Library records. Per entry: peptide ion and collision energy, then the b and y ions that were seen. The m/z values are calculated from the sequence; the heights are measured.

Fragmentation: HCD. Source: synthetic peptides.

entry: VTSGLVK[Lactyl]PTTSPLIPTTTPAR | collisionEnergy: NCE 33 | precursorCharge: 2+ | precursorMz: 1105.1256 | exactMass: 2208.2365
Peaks
pk 175.119 49 y_1
pk 343.209 39 y_3
pk 345.177 33 b_4
pk 444.257 13 y_4
pk 458.261 143 b_5
pk 545.304 23 y_5
pk 557.329 86 b_6
pk 646.352 24 y_6
pk 743.405 400 y_7
pk 757.445 45 b_7
pk 826.965 22 y_15++
pk 856.489 29 y_8
pk 1066.625 216 y_10
pk 1153.658 93 y_11
pk 1254.705 56 y_12
pk 1355.753 43 y_13
pk 1452.806 1000 y_14
pk 1652.922 180 y_15
pk 1751.990 38 y_16

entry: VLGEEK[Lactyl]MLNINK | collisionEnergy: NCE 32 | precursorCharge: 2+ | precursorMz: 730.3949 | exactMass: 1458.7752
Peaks
pk 147.113 461 y_1
pk 213.160 740 b_2
pk 261.156 729 y_2
pk 270.181 303 b_3
pk 374.240 287 y_3
pk 399.224 122 b_4
pk 466.765 76 y_7++
pk 488.283 722 y_4
pk 531.287 49 y_8++
pk 595.808 14 y_9++
pk 601.367 574 y_5
pk 624.319 58 y_10++
pk 680.861 69 y_11++
pk 728.383 42 b_6
pk 732.407 478 y_6
pk 859.423 46 b_7
pk 932.523 378 y_7
pk 972.507 49 b_8
pk 1061.566 354 y_8
pk 1086.550 29 b_9
pk 1190.609 112 y_9
pk 1199.634 44 b_10
pk 1247.630 1000 y_10
pk 1360.714 96 y_11

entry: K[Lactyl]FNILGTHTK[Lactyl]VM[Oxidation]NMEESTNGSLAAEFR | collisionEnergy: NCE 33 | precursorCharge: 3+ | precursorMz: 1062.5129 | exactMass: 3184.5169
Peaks
pk 175.119 468 y_1
pk 322.187 568 y_2
pk 348.192 494 b_2
pk 451.230 202 y_3
pk 462.235 673 b_3
pk 522.267 313 y_4
pk 575.319 343 b_4
pk 593.304 469 y_5
pk 642.851 94 b_10++
pk 692.385 84 b_11++
pk 706.388 276 y_6
pk 793.420 306 y_7
pk 850.442 650 y_8
pk 964.485 681 y_9
pk 983.531 81 b_8
pk 1065.532 552 y_10
pk 1084.579 132 b_9
pk 1152.564 1000 y_11
pk 1281.607 565 y_12
pk 1284.695 163 b_10
pk 1383.763 300 b_11
pk 1410.650 298 y_13